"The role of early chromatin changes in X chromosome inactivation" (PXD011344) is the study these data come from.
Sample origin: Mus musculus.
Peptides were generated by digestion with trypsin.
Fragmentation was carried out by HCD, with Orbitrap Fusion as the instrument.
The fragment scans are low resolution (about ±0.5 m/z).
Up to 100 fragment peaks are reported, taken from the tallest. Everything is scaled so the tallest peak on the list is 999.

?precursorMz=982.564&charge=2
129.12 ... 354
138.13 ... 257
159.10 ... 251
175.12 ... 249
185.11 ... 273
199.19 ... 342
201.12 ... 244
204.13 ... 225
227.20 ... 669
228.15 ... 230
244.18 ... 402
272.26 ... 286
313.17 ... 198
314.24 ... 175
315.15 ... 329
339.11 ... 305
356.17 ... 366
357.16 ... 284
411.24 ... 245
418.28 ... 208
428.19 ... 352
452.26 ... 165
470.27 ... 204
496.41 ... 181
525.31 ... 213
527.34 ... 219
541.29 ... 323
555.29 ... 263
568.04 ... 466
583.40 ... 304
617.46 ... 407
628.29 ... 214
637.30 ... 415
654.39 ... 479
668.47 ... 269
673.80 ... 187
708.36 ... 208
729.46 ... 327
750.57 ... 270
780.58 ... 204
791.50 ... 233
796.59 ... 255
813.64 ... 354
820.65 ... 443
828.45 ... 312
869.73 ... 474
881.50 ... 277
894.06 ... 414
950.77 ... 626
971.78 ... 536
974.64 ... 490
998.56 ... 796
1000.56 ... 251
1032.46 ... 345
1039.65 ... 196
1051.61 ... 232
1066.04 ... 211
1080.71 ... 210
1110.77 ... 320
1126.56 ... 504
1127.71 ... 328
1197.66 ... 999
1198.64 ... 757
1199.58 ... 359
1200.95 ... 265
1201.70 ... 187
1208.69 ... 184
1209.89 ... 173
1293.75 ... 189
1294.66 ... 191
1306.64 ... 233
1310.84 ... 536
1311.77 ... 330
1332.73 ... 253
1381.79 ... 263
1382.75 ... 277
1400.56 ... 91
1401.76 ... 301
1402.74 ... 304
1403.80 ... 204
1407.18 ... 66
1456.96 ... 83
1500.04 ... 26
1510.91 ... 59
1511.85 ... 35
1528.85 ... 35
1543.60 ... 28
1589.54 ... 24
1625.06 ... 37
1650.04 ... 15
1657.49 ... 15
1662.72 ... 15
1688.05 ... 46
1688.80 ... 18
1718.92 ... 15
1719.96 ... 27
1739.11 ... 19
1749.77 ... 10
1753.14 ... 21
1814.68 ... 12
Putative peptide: LLLNEAIAQGLVSSHTAVK - 99%
Mods: none
Formula: C87H150N24O27
Bonds covered: 13 of 18
Order not shown by the fragments: G10-L11, T16-A17, V18-K19
Ions assigned:
129.12: y1-H2O
199.19: a2
227.20: b2
418.28: y4
555.29: y5
583.40: b5
637.30: b6-NH3
654.39: b6
729.46: y7
750.57: b7-NH3
828.45: y8
869.73: y17++
998.56: y10
1126.56: y11
1127.71: y11 iso1
1197.66: y12
1198.64: y12 iso1
1293.75: y13-NH3
1310.84: y13
1311.77: y13 iso1
1381.79: y14
1382.75: y14 iso1
1510.91: y15
1511.85: y15 iso1
1528.85: b15-H2O
1625.06: y16
1718.92: b17
1719.96: y17-H2O